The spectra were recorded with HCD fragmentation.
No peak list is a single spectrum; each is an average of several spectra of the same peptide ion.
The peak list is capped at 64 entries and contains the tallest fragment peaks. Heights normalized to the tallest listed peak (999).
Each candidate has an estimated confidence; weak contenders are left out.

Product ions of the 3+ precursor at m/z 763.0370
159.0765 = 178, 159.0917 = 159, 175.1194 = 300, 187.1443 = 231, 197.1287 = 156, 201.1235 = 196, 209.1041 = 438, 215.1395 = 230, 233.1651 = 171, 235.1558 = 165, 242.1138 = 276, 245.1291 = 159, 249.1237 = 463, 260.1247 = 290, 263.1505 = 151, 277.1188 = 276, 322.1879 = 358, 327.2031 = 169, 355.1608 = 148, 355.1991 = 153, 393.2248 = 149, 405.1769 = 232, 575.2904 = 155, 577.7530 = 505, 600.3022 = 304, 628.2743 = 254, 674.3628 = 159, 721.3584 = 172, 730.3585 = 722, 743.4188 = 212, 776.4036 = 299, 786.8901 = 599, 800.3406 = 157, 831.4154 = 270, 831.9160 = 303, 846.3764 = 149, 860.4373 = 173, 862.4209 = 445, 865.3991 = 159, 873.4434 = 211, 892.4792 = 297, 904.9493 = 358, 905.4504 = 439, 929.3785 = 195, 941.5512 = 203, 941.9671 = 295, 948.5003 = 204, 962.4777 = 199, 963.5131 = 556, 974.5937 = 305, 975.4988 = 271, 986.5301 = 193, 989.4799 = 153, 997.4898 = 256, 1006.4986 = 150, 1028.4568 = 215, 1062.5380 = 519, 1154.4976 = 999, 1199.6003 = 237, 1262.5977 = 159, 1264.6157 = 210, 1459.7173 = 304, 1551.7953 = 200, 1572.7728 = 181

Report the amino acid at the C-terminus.
Arginine, i.e. R.

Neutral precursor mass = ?
With 1.00728 as the proton mass, (m/z − 1.00728) × 3 = 2286.089 Da.

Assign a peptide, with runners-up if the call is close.
  FEQYFLPYHSLGMVQNASR	0.99

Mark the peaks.
y1	175.12
a2	249.12
b2	277.12
b3	405.18
y5	575.29
y11++	600.30
y6	674.36
y13-H2O++	721.36
y13++	730.36
y15++	860.44
y8	862.42
y16++	941.97
y9	975.50
y17-NH3++	997.49
y10	1062.54
y11	1199.60
y13	1459.72

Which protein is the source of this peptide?
Uncharacterized protein YphG (yphG, P76585), residues 337 to 355.

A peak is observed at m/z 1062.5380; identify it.
The peak at m/z 1062.5380 is the ion y10, which here means the last 10 residues (SLGMVQNASR), charge 1+.